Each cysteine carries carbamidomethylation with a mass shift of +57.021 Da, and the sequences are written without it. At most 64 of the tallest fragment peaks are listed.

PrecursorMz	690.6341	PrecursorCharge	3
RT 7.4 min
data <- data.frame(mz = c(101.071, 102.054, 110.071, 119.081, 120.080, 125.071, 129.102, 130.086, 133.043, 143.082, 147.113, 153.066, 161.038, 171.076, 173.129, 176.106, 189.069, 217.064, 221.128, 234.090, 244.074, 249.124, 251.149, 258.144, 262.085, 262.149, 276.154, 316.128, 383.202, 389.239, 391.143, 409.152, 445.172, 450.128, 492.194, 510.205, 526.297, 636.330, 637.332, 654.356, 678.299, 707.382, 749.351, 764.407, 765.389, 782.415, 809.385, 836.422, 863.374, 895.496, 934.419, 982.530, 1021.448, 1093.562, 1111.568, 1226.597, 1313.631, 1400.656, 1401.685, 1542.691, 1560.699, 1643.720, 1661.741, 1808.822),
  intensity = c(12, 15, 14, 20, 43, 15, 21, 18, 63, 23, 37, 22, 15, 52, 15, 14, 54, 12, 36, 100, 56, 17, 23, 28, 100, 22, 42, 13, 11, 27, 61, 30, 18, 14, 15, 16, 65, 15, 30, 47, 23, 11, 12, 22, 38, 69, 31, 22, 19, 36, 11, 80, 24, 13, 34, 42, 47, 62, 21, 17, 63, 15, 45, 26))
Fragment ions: y(1) +K 147.113; y(2) +E 276.154; y(3) +I 389.239; y(4) +H 526.297; y(5) +Q 654.356; y(6) +Q 782.415; y(7) +L 895.496; y(8) +S 982.530; y(9) +E 1111.568; y(10) +D 1226.597; y(11) +S 1313.631; y(12) +S 1400.656; y(13) +C 1560.699; y(14) +T 1661.741; y(15) +F 1808.822; b(2) +CT 262.085; b(3) +F 409.152; b(4) +T 510.205; y(1)-H2O 129.102; y(1)-NH3 130.086; y(2)-H2O 258.144; y(5)-NH3 637.332; y(6)-H2O 764.407; y(6)-NH3 765.389; y(9)-H2O 1093.562; y(13)-H2O 1542.691; y(14)-H2O 1643.720; b(2)-H2O 244.074; b(3)-H2O 391.143; b(4)-H2O 492.194; a(1) 133.043; a(2) 234.090; TF-CO internal 221.128; TF internal 249.124; HI internal 251.149; CSSD internal 450.128; immonium Q 101.071; immonium E 102.054; immonium H 110.071; immonium F 120.080
Candidate: CTFTCSSDESLQQHIEK, confident, 99%
Modified residues: only the fixed ones
Elemental formula: C84H132N24O33S2
Calculated monoisotopic mass: 2068.8830 Da
Mass error: -1.2 ppm
Matched intensity: 76%
Cleavages seen: 15 of 16
Residues whose order the peaks leave open: C1-T2

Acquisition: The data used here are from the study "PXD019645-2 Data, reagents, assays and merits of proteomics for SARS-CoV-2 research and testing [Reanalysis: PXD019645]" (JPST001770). Digest: trypsin. Instrument = Orbitrap Fusion Lumos.